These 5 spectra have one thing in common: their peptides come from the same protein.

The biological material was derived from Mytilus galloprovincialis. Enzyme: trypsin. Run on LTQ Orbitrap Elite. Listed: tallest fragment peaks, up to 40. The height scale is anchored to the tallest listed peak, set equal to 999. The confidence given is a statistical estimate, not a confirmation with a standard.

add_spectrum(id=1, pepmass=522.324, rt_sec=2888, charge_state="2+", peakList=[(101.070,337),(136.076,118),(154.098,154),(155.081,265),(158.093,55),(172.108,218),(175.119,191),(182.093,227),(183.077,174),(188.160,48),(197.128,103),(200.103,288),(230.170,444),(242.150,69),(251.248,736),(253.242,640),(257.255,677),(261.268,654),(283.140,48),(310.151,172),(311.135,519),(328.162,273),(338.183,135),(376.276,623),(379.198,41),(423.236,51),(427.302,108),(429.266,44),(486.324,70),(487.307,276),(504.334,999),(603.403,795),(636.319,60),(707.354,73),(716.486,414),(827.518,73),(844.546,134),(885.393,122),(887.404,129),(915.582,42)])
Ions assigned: y1 376.276, y2 504.334, y3 603.403, y4 716.486, y5 844.546, y6 915.582, b2 200.103, b3 328.162, y2-H2O 486.324, y2-NH3 487.307, y5-NH3 827.518, b2-H2O 182.093, b2-NH3 183.077, b3-H2O 310.151, b3-NH3 311.135, b4-H2O 423.236, a1 101.070, a2 172.108, QL internal 242.150, tag ion 230.170
Possible peptides:
#1 QAQLVQK[TMT6plex], 99%

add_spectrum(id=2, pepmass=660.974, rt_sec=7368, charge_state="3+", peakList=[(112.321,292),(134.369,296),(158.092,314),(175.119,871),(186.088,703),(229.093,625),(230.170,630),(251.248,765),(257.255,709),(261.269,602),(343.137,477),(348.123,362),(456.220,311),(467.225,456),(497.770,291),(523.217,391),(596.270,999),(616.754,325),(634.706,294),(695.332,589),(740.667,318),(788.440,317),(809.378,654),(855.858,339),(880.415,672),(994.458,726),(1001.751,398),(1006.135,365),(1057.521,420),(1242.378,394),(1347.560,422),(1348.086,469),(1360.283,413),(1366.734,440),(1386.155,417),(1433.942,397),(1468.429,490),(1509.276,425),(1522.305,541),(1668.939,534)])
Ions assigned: y1 175.119, y3 467.225, y4 596.270, y5 695.332, y6 809.378, y7 880.415, y8 994.458, b2 229.093, b3 343.137, b4 456.220, y1-NH3 158.092, TMD internal 348.123
Possible peptides:
#1 NNNLTMDLANANVEYER, 99%

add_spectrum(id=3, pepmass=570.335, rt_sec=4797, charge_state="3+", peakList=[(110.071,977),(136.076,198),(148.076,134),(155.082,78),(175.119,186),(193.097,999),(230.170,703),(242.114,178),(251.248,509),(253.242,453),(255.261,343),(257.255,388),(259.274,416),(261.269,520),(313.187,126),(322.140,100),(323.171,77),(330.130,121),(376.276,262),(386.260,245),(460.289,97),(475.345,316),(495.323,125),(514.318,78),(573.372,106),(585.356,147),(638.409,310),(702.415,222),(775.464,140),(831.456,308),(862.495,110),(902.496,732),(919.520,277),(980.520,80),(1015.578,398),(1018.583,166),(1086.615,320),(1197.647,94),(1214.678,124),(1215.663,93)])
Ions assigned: y1 175.119, y4 460.289, y5 573.372, y6 702.415, y7 831.456, y8 902.496, y9 1015.578, y10 1086.615, y11 1214.678, b2 495.323, y11-NH3 1197.647, QAL internal 313.187, AEE internal 330.130, imm. H 110.071, tag ion 230.170
Possible peptides:
#1 HK[TMT6plex]QALAEELVSVR, 99%

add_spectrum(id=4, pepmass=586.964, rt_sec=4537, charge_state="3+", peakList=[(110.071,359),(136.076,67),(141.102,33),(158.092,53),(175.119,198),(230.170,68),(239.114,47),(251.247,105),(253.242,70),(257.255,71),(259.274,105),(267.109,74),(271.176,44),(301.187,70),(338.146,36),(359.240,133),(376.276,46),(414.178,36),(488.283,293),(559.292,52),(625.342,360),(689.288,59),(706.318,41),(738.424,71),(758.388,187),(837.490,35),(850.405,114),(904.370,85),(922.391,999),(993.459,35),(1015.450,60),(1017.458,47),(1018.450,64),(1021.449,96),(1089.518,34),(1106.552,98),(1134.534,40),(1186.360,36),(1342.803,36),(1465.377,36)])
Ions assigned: y1 175.119, y3 359.240, y4 488.283, y5 625.342, y6 738.424, y7 837.490, b5 706.318, b7 922.391, b8 1021.449, b9 1134.534, y1-NH3 158.092, y2-NH3 271.176, b5-NH3 689.288, b7-H2O 904.370, a8 993.459, a9 1106.552, HE-CO internal 239.114, HE internal 267.109, HEA internal 338.146, imm. H 110.071, imm. Y 136.076
Possible peptides:
#1 QYREETDVIHEALR, 99%

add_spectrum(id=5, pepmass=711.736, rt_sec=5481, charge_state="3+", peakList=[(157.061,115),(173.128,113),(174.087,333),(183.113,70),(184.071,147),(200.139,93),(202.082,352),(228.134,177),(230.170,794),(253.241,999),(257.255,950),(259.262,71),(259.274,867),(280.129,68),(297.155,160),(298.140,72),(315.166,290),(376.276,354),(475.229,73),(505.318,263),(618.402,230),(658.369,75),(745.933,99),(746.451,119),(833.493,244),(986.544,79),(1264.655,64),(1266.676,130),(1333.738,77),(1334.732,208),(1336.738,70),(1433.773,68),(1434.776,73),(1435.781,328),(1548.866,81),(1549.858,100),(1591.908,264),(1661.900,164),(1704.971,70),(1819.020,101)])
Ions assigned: y1 376.276, y2 505.318, y3 618.402, y5 833.493, y9(2+) 745.933, y10 1591.908, y12 1819.020, b2 202.082, b3 315.166, b2-H2O 184.071, b3-H2O 297.155, b3-NH3 298.140, a2 174.087, GNEK[TMT6plex] internal 658.369, tag ion 230.170
Possible peptides:
#1 NSLNLTGNEK[TMT6plex]SQLEK[TMT6plex], 99%

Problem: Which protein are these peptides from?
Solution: Rootletin (MGAL_10B030738, A0A8B6DTX0).